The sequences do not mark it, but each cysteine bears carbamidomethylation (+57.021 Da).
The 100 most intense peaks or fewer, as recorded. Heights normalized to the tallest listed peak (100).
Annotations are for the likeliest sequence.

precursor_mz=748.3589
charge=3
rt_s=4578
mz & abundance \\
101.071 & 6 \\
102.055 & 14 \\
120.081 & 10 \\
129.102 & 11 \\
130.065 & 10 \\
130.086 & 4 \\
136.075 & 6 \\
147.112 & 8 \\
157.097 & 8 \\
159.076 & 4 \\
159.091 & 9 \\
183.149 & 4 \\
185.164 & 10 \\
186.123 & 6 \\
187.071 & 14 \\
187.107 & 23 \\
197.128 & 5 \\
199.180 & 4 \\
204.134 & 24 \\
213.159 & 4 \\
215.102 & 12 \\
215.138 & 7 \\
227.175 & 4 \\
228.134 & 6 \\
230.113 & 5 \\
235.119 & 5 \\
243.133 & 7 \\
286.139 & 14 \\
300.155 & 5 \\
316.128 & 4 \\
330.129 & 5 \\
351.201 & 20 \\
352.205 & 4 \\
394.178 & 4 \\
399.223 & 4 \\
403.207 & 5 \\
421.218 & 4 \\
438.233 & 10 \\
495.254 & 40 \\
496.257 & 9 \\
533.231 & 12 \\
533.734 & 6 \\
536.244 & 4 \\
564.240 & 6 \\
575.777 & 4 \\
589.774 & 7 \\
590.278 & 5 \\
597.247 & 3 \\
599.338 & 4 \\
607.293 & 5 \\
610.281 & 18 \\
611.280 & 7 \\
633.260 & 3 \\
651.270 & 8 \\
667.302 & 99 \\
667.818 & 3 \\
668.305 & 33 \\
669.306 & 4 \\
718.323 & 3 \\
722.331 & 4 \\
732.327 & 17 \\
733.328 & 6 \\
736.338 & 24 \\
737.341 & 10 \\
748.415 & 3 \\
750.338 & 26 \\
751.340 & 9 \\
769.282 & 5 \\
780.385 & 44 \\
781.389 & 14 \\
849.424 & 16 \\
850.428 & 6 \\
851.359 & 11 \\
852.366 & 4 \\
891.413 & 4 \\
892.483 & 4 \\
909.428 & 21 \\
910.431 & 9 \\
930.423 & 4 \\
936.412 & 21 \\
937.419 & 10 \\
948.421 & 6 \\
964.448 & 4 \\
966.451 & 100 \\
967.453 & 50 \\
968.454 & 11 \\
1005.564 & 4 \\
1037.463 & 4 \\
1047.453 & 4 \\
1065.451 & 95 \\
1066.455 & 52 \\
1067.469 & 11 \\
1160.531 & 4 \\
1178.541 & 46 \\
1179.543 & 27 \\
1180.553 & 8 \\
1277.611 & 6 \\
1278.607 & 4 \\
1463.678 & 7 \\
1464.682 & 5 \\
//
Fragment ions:
m/z 147.11: y1 +K
m/z 204.13: y2 +G
m/z 351.20: y3 +F
m/z 438.23: y4 +S
m/z 495.25: y5 +G
m/z 610.28: y6 +D
m/z 667.30: y7 +G
m/z 780.39: y8 +L
m/z 909.43: y9 +E
m/z 966.45: y10 +G
m/z 215.10: b2 +DV
m/z 330.13: b3 +D
m/z 564.24: b5 +PH
m/z 651.27: b6 +S
m/z 750.34: b7 +V
m/z 936.41: b8 +W
m/z 1065.45: b9 +E
m/z 533.23: b9^2
m/z 1178.54: b10 +I
m/z 589.77: b10^2
m/z 1277.61: b11 +V
m/z 667.82: b12^2 +G
m/z 1463.68: b13 +E
m/z 129.10: y1-H2O
m/z 130.09: y1-NH3
m/z 186.12: y2-H2O
m/z 891.41: y9-H2O
m/z 633.26: b6-H2O
m/z 732.33: b7-H2O
m/z 1047.45: b9-H2O
m/z 1160.53: b10-H2O
m/z 187.11: a2
m/z 536.24: a5
m/z 1037.46: a9
m/z 157.10: int. VG
m/z 159.08: int. GE-CO
m/z 185.16: int. IV-CO
m/z 187.07: int. GE
m/z 213.16: int. IV
m/z 215.14: int. EI-CO
m/z 235.12: int. PH
m/z 243.13: int. EI
m/z 286.14: int. VGE
m/z 300.16: int. GEL
m/z 316.13: int. WE
m/z 399.22: int. EIVG
m/z 421.22: int. PHSV
m/z 607.29: int. PHSVW
m/z 736.34: int. PHSVWE
m/z 102.06: imm E
m/z 120.08: imm F
m/z 159.09: imm W
m/z 352.21: y3+i
m/z 496.26: y5+i
m/z 533.73: b9^2+i
m/z 590.28: b10^2+i
m/z 611.28: y6+i
m/z 668.31: y7+i
m/z 669.31: y7+2i
m/z 733.33: b7-H2O+i
m/z 737.34: int. PHSVWE+i
m/z 751.34: b7+i
m/z 781.39: y8+i
m/z 910.43: y9+i
m/z 937.42: b8+i
m/z 967.45: y10+i
m/z 968.45: y10+2i
m/z 1066.46: b9+i
m/z 1179.54: b10+i
m/z 1180.55: b10+2i
m/z 1278.61: b11+i
m/z 1464.68: b13+i
Peptide: DVDPHSVWEIVGELGDGSFGK
Reliability: confident
Modifications: none | Monoisotopic mass: 2242.0542 Da | Bond coverage: 18 of 20 | Source protein: STE20-like serine/threonine-protein kinase isoform X1 (LOC116304580, A0A6P8IVR7) | Residues: 25-45 | Order not shown by the fragments: D1-V2, P4-H5

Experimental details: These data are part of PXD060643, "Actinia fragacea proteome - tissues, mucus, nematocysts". Biological source: Actinia fragacea. Recorded for this sample: material: nematocysts; extract: SDT buffer protein extract, trypsin digest. Digested with trypsin. Acquisition instrument: Q Exactive HF.